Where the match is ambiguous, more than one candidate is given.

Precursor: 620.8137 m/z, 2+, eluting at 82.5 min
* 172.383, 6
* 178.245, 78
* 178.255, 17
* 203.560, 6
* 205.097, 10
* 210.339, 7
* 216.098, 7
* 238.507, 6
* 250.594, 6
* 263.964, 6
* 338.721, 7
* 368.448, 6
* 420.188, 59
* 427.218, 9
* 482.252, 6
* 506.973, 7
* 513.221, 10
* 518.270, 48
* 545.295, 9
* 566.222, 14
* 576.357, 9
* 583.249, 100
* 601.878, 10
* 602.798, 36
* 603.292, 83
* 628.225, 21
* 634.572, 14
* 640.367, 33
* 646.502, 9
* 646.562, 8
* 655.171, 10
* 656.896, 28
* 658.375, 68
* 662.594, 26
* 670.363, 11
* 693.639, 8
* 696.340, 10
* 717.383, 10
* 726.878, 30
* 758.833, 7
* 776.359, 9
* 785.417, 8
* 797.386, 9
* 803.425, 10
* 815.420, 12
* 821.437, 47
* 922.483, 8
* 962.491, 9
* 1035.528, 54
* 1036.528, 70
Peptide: QTITTLYTNW, very strong, 99%
Calculated mass: 1239.6136 Da
Precursor error: -0.6 ppm
Share of listed intensity explained: 42%
Protein match: Nck-associated protein 1-like (NCKAP1L, P55160)
Organism: Homo sapiens
Measured neutral mass: 1239.613 Da
Residues whose order the peaks leave open: Q1-T4
Explained peaks:
y1 205.097
int(TN) 216.098
y3 420.188
b4-NH3 427.218
b5 545.295
y4-NH3 566.222
y4 583.249
b6-H2O 640.367
b6 658.375
y5 696.340
y6 797.386
b7-H2O 803.425
b7 821.437
b8 922.483
b9 1036.528

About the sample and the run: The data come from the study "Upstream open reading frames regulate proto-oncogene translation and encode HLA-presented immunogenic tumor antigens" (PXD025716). organism=Homo sapiens. Sample details: material: CD34-enriched hematopoietic progenitor cells from mobilized blood; clinical group: benign (no hematological malignancy); extract: HLA class I peptides (W6/32 immunoaffinity); method: nano-LC-MS/MS, Orbitrap Fusion Lumos, CID, positive. Was there a digestion step? No, the peptides were measured without protease treatment. Precursors were fragmented using CID.